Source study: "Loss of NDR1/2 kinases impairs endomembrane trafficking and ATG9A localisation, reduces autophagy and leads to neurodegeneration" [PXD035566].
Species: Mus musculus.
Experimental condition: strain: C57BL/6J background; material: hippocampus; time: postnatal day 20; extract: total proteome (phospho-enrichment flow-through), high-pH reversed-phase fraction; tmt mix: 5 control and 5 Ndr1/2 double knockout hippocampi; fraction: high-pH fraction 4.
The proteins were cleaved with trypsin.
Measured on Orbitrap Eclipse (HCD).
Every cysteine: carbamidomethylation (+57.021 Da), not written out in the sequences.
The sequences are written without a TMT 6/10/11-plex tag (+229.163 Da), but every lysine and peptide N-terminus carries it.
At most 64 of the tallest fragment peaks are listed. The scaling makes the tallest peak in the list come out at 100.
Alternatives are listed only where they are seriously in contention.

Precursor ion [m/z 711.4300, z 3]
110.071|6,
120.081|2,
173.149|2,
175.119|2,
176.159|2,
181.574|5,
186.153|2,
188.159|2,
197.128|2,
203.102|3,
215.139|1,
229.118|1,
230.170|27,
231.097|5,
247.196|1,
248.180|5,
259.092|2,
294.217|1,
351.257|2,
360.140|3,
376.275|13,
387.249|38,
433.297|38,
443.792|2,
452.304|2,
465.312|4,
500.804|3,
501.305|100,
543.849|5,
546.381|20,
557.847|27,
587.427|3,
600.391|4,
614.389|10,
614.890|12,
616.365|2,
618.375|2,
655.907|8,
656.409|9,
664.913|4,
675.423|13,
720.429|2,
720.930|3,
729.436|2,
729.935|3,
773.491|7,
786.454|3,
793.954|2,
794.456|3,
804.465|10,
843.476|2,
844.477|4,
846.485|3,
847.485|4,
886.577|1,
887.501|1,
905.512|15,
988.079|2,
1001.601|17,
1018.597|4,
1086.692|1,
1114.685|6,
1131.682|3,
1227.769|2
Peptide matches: {"KADIDLLTEEIGK": "secure, 99%"}
PTMs: only the fixed ones
Molecular formula: C87[13C]12H169N18[15N]3O29
Calculated mass: 2131.2709 Da
Explained intensity: 85%
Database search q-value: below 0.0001
Source protein: Sorting nexin-7 (Snx7, Q9CY18)
Taxon: Mus musculus
Precursor neutral mass: 2131.268 Da
Order not fixed by the main ion series: A2-D3
Assigned peaks:
| m/z | ion |
|---|---|
| 197.128 | internal LT-18 |
| 203.102 | internal TE-28 |
| 215.139 | internal LT |
| 229.118 | internal DI |
| 230.170 | tag ion |
| 231.097 | internal TE |
| 259.092 | internal EE |
| 294.217 | b1(2+) |
| 360.140 | internal TEE |
| 376.275 | y1 |
| 387.249 | b3(2+) |
| 433.297 | y2 |
| 443.792 | b4(2+) |
| 501.305 | b5(2+) |
| 546.381 | y3 |
| 557.847 | b6(2+) |
| 587.427 | b1 |
| 614.389 | b7(2+) |
| 614.890 | b7(2+) 13C |
| 655.907 | b8-18(2+) |
| 656.409 | b8-18(2+) 13C |
| 664.913 | b8(2+) |
| 675.423 | y4 |
| 720.429 | b9-18(2+) |
| 720.930 | b9-18(2+) 13C |
| 729.436 | b9(2+) |
| 773.491 | b3 |
| 786.454 | y5-18 |
| 793.954 | b10(2+) |
| 804.465 | y5 |
| 886.577 | b4 |
| 887.501 | y6-18 |
| 905.512 | y6 |
| 1001.601 | b5 |
| 1018.597 | y7 |
| 1086.692 | a6 |
| 1114.685 | b6 |
| 1131.682 | y8 |
| 1227.769 | b7 |